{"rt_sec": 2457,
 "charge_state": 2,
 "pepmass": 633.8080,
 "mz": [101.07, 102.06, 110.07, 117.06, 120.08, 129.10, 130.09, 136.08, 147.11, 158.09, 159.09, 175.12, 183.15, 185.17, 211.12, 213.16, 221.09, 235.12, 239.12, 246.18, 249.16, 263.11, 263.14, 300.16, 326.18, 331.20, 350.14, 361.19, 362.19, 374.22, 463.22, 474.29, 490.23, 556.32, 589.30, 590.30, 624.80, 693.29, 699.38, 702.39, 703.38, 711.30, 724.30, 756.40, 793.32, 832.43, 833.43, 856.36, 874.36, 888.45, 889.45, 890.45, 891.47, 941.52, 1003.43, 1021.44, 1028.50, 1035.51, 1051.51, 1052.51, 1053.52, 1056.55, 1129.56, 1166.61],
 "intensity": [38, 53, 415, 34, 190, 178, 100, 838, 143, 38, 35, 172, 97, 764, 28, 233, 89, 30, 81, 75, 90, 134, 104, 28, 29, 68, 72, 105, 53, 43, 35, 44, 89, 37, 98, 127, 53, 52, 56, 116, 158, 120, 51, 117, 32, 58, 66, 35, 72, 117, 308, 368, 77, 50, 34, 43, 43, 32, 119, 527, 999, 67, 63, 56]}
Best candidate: HTDELDYFVK
Certainty: confident
PTMs: none | Molecular formula: C58H83N13O19 | Calculated monoisotopic mass: 1265.5928 Da | Error: +6.8 ppm | Intensity explained: 31% | Protein's organism: Saccharomyces cerevisiae | Residues whose order the peaks leave open: D3-D6
Fragment ions: 136.08: imm. Y, 110.07: imm. H, 120.08: imm. F, 129.10: y1-18, 147.11: y1, 711.30: b6, 130.09: y1-17, 239.12: b2, 246.18: y2, 874.36: b7, 1129.56: y9, 102.06: imm. E, 624.80: precursor-18^2+, 693.29: b6-18, 1021.44: b8, 1028.50: y8, 556.32: y4, 856.36: b7-18, 1003.43: b8-18, 211.12: a2
Probably mixed in: VIYGELVEGER, charge 2, m/z 632.34; its peaks: 175.12: y1, 213.16: b2, 361.19: y3, 490.23: y4, 589.30: y5, 702.39: y6, 888.45: y8, 1051.51: y9

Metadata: Taxonomy: Saccharomyces cerevisiae. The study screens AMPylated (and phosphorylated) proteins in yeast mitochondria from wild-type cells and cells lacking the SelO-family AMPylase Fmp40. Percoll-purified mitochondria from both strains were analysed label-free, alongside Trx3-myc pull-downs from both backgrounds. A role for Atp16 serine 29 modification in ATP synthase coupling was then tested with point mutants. Digestion was done with trypsin. Fragmentation technique: HCD.